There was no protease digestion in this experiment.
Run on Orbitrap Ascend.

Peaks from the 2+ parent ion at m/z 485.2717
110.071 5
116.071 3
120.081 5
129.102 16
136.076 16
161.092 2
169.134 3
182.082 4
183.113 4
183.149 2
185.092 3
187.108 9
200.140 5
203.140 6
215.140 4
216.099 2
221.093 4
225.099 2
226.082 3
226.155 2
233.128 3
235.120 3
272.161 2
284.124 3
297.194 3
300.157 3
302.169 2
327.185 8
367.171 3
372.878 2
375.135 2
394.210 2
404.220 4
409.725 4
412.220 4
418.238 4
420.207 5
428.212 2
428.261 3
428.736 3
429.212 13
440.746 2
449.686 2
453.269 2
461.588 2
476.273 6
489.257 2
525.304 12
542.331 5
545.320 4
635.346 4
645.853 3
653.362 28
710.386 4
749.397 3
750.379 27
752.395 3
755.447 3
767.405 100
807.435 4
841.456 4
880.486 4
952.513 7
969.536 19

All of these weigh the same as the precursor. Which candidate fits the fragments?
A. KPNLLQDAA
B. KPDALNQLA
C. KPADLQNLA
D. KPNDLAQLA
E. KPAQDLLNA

Answer: C
Matches (b and y ions) = 5 for A, 8 for B, 10 for C, 6 for D and 7 for E.

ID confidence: near certain
Explained peaks:
767.405: b7
653.362: b6
750.379: b7-17
969.536: p
525.304: b5
327.185: b6^2
203.140: y2
476.273: p-18^2
412.220: b4
880.486: b8
749.397: b7-18
284.124: internal PAD
300.157: y3-17
297.194: b3
428.212: y4-17
394.210: b4-18
226.155: b2
440.746: b8^2